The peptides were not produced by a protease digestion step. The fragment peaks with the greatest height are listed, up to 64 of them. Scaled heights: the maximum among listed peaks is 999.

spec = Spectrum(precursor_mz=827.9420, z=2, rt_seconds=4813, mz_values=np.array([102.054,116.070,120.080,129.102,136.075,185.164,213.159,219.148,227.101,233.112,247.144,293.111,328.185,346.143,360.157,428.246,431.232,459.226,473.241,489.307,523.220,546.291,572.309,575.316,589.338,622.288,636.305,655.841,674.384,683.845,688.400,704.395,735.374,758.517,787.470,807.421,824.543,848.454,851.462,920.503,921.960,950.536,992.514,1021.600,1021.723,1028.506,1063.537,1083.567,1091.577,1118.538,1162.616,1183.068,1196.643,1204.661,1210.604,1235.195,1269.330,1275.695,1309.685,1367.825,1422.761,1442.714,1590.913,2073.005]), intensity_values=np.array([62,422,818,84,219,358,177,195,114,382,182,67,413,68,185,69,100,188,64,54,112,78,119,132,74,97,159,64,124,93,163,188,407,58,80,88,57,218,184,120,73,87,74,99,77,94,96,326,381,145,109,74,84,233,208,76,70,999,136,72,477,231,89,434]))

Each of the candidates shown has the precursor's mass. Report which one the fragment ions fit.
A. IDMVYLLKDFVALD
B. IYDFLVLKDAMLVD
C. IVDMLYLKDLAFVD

Answer C: IVDMLYLKDLAFVD. Match counts for b and y ions: 10 for A, 3 for B and 17 for C.

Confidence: 99%
Fragment ions: [(120.080, "imm F"), (136.075, "imm Y"), (185.164, "a2"), (213.159, "b2"), (219.148, "internal-FV-CO"), (233.112, "y2"), (247.144, "internal-FV"), (328.185, "b3"), (346.143, "internal-VDM"), (360.157, "internal-DML"), (428.246, "internal-KDLA"), (431.232, "a4"), (459.226, "b4"), (523.220, "internal-DMLY"), (546.291, "b9++"), (572.309, "b5"), (655.841, "y11-NH3++"), (735.374, "b6"), (807.421, "y7"), (848.454, "b7"), (920.503, "y8"), (1083.567, "y9"), (1091.577, "b9"), (1196.643, "y10"), (1204.661, "b10"), (1275.695, "b11"), (1309.685, "y11-H2O"), (1422.761, "b12"), (1442.714, "y12")]